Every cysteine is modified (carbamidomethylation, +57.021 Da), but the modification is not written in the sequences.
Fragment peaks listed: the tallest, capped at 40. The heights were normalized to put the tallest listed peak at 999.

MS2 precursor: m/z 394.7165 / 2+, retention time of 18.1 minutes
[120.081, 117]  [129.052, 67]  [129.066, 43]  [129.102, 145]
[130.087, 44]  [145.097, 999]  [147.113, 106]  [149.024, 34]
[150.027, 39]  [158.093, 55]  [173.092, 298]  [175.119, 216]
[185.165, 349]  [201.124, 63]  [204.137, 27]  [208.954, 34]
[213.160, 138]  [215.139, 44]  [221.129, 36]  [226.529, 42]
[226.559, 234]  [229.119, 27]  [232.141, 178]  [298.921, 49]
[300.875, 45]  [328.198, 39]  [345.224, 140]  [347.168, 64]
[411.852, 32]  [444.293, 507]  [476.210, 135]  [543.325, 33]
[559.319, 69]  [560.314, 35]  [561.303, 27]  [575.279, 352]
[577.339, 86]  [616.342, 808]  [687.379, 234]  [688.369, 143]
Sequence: TAGDVGLR 0.99
Mods: none
Molecular formula: C32H57N11O12
Theoretical neutral mass: 787.4188 Da
Share of listed intensity explained: 56%
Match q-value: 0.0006
Measured neutral mass: 787.418 Da
Residues the ladder does not order: G6-L7
Peak identities: 129.066 (int AG), 145.097 (a(2)), 158.093 (y(1)-17), 173.092 (b(2)), 175.119 (y(1)), 328.198 (y(3)-17), 345.224 (y(3)), 444.293 (y(4)), 559.319 (y(5)), 616.342 (y(6)), 687.379 (y(7))

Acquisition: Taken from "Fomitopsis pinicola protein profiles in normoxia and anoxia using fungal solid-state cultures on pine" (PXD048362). The sample was prepared from Fomitopsis pinicola. The digestion used trypsin. Spectrometer: Orbitrap Exploris 480.